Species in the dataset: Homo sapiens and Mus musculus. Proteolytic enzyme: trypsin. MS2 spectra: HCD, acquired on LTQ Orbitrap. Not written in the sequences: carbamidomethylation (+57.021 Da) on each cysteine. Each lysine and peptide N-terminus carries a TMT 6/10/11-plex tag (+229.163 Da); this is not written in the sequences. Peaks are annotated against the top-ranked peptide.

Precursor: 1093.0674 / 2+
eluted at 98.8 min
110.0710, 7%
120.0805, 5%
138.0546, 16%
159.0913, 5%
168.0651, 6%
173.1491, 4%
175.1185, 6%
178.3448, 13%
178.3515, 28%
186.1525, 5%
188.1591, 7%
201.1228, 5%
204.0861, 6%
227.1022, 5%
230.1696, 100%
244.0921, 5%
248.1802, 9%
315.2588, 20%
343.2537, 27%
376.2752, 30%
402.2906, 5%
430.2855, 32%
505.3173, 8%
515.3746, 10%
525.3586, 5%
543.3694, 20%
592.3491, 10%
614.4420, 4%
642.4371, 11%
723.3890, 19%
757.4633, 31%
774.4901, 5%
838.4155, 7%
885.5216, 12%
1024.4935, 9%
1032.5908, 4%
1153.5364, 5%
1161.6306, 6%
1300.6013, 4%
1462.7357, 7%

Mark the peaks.
376.2752: y1 +K | 505.3173: y2 +E | 592.3491: y3 +S | 723.3890: y4 +M | 838.4155: y5 +D | 1024.4935: y6 +W | 1153.5364: y7 +E | 1300.6013: y8 +F | 343.2537: b1 +I | 430.2855: b2 +S | 543.3694: b3 +L | 642.4371: b4 +V | 757.4633: b5 +D | 885.5216: b6 +Q | 1032.5908: b7 +F | 1161.6306: b8 +E | 1462.7357: b10 +WD | 525.3586: b3-H2O | 315.2588: a1 | 402.2906: a2 | 515.3746: a3 | 614.4420: a4 | 201.1228: int SL | 244.0921: int DQ | 120.0805: F immonium | 159.0913: W immonium | 230.1696: intact tag

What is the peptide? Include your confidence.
{"ISLVDQFEWDMSEK": "confident, 99%"}

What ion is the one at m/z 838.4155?
m/z 838.4155 corresponds to y5, i.e. the last 5 residues (DMSEK), charge 1+.

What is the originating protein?
SWI/SNF-related matrix-associated actin-dependent regulator of chromatin subfamily B member 1 (SMARCB1, Q12824, Homo sapiens), residues 273 to 286 (not unique: other genes encoding it, 1).